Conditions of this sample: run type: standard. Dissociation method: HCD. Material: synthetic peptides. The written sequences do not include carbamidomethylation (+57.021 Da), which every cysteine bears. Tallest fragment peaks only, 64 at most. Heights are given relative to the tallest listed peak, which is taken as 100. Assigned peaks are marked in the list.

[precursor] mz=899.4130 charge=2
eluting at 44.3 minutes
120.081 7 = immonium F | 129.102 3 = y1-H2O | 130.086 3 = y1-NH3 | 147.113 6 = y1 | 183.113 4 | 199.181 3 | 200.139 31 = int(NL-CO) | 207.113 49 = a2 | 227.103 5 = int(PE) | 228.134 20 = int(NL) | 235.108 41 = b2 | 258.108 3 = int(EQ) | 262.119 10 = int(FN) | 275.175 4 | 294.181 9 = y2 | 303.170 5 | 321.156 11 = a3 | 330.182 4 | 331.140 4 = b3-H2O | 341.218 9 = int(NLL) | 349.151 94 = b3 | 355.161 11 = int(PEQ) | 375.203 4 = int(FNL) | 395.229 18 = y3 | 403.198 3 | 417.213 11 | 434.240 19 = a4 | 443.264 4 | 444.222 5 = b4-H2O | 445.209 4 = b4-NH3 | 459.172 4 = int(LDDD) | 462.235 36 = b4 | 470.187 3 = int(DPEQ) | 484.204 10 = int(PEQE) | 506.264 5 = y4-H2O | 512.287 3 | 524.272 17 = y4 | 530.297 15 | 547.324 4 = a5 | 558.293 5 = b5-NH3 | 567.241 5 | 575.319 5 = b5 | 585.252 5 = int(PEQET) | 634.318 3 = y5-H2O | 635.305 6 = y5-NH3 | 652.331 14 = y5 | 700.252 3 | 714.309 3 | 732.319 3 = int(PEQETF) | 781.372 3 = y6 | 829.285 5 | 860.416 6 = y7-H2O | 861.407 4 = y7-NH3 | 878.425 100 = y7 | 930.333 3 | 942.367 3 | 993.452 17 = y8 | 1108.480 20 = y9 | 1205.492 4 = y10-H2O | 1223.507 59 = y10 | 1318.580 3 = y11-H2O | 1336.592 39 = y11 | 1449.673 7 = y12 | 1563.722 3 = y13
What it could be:
- SFNLLDDDPEQETFK (firm, 99%)
Intensity explained: 91%
Neutral mass: 1796.811 Da